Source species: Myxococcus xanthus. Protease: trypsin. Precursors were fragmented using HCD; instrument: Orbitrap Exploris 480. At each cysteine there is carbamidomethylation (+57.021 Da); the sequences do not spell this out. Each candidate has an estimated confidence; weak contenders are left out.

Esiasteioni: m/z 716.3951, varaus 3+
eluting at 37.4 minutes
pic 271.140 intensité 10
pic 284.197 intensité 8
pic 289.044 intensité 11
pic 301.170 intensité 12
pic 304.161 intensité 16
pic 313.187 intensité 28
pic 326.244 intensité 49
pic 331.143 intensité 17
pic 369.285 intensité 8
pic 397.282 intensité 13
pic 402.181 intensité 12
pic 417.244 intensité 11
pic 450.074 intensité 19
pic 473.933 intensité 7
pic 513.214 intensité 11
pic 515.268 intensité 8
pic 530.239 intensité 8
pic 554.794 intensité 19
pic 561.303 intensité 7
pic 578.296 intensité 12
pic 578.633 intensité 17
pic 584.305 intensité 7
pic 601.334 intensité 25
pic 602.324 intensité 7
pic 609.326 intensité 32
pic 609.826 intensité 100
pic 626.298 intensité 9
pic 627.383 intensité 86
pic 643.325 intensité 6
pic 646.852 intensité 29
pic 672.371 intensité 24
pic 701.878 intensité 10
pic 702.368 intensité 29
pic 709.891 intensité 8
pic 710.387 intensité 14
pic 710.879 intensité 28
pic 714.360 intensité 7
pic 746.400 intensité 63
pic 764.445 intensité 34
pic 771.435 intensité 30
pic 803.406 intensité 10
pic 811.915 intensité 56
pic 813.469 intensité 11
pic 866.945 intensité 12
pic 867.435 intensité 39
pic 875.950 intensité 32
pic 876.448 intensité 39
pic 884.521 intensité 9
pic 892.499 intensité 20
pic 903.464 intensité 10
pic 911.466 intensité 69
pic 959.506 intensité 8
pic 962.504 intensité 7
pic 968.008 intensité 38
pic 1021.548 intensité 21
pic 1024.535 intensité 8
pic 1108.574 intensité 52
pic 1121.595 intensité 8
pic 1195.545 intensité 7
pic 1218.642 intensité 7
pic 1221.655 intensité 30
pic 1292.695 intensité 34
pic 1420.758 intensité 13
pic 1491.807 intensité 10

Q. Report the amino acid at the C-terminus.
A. Residue: arginine (R).

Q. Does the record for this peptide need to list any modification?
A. No, none to report.

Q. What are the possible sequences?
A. VLLAQMAQALSEQHPLIER
Confidence: 99%
Next best: nothing close

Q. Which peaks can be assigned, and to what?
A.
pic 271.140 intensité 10 int(AQA)
pic 284.197 intensité 8 ?
pic 289.044 intensité 11 ?
pic 301.170 intensité 12 ?
pic 304.161 intensité 16 y(2)
pic 313.187 intensité 28 int(LAQ)
pic 326.244 intensité 49 b(3)
pic 331.143 intensité 17 int(AQM)
pic 369.285 intensité 8 a(4)
pic 397.282 intensité 13 b(4)
pic 402.181 intensité 12 int(AQMA)
pic 417.244 intensité 11 y(3)
pic 450.074 intensité 19 ?
pic 473.933 intensité 7 ?
pic 513.214 intensité 11 ?
pic 515.268 intensité 8 ?
pic 530.239 intensité 8 ?
pic 554.794 intensité 19 y(9)^2+
pic 561.303 intensité 7 ?
pic 578.296 intensité 12 ?
pic 578.633 intensité 17 ?
pic 584.305 intensité 7 ?
pic 601.334 intensité 25 ?
pic 602.324 intensité 7 y(10)-H2O^2+
pic 609.326 intensité 32 ?
pic 609.826 intensité 100 ?
pic 626.298 intensité 9 ?
pic 627.383 intensité 86 y(5)
pic 643.325 intensité 6 ?
pic 646.852 intensité 29 y(11)^2+
pic 672.371 intensité 24 ?
pic 701.878 intensité 10 y(12)-H2O^2+
pic 702.368 intensité 29 y(12)-NH3^2+
pic 709.891 intensité 8 ?
pic 710.387 intensité 14 prec-H2O^3+
pic 710.879 intensité 28 y(12)^2+
pic 714.360 intensité 7 ?
pic 746.400 intensité 63 y(13)^2+
pic 764.445 intensité 34 y(6)
pic 771.435 intensité 30 ?
pic 803.406 intensité 10 y(14)-NH3^2+
pic 811.915 intensité 56 y(14)^2+
pic 813.469 intensité 11 ?
pic 866.945 intensité 12 y(15)-H2O^2+
pic 867.435 intensité 39 y(15)-NH3^2+
pic 875.950 intensité 32 y(15)^2+
pic 876.448 intensité 39 y(15)^2+ isotope
pic 884.521 intensité 9 ?
pic 892.499 intensité 20 y(7)
pic 903.464 intensité 10 ?
pic 911.466 intensité 69 y(16)^2+
pic 959.506 intensité 8 y(17)-NH3^2+
pic 962.504 intensité 7 ?
pic 968.008 intensité 38 y(17)^2+
pic 1021.548 intensité 21 y(8)
pic 1024.535 intensité 8 ?
pic 1108.574 intensité 52 y(9)
pic 1121.595 intensité 8 ?
pic 1195.545 intensité 7 ?
pic 1218.642 intensité 7 ?
pic 1221.655 intensité 30 y(10)
pic 1292.695 intensité 34 y(11)
pic 1420.758 intensité 13 y(12)
pic 1491.807 intensité 10 y(13)

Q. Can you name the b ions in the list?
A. b3 and b4.

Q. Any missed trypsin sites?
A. None present.

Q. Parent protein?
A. HEXXH motif domain-containing protein (BHS09_25925, A0AAE6G3S7), residues 400 to 418; the same sequence is also encoded elsewhere (other genes: 1).